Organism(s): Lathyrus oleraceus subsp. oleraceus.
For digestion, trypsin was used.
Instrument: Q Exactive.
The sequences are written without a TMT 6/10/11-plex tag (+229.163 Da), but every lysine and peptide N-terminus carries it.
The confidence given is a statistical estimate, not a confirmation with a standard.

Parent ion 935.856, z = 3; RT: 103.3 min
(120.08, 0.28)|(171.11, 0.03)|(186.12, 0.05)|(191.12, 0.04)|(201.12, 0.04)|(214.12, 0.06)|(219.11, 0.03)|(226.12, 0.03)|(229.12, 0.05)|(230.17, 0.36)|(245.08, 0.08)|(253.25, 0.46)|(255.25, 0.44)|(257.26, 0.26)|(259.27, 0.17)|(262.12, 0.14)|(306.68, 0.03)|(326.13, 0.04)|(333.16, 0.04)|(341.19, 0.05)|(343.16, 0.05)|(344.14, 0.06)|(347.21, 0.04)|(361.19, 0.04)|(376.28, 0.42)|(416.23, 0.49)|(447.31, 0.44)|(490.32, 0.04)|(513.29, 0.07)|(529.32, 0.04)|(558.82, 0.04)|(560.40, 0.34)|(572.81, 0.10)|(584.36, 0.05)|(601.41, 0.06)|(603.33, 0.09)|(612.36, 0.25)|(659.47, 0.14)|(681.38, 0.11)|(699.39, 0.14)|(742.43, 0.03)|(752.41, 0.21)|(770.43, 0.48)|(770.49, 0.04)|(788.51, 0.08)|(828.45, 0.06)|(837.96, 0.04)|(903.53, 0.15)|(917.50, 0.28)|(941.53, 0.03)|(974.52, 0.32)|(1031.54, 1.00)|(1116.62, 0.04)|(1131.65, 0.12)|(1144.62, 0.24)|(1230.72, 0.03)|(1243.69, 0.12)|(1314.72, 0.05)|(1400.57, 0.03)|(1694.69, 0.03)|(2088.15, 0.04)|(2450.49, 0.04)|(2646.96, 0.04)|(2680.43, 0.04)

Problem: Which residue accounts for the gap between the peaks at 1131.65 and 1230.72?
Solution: The two peaks differ by 99.07; this matches valine (V), residue mass 99.07.

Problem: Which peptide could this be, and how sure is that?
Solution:
1) ADPVSAFGGIVAFNVEVDEVLAK | 0.99

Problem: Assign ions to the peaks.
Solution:
376.28 → y(1)
447.31 → y(2)
560.40 → y(3)
659.47 → y(4)
788.51 → y(5)
903.53 → y(6)
1131.65 → y(8)
1230.72 → y(9)
416.23 → b(2)
513.29 → b(3)
612.36 → b(4)
699.39 → b(5)
770.43 → b(6)
917.50 → b(7)
974.52 → b(8)
1031.54 → b(9)
1144.62 → b(10)
1243.69 → b(11)
1314.72 → b(12)
770.49 → y(5)-H2O
681.38 → b(5)-H2O
752.41 → b(6)-H2O
584.36 → a(4)
742.43 → a(6)
1116.62 → a(10)
171.11 → int. GI
186.12 → int. NV-CO
191.12 → int. AF-CO
201.12 → int. VE-CO
214.12 → int. NV
219.11 → int. AF
229.12 → int. VE
245.08 → int. DE
262.12 → int. FN
326.13 → int. EVD-H2O
333.16 → int. AFN
343.16 → int. NVE
344.14 → int. EVD
361.19 → int. FNV
120.08 → imm F
230.17 → whole tag

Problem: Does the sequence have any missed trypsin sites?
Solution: Zero.

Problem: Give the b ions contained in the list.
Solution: b2, b3, b4, b5, b6, b7, b8, b9, b10, b11 and b12.

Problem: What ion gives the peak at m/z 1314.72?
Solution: At m/z 1314.72 the ion is b(12), which denotes the first 12 residues (ADPVSAFGGIVA), charge 1+.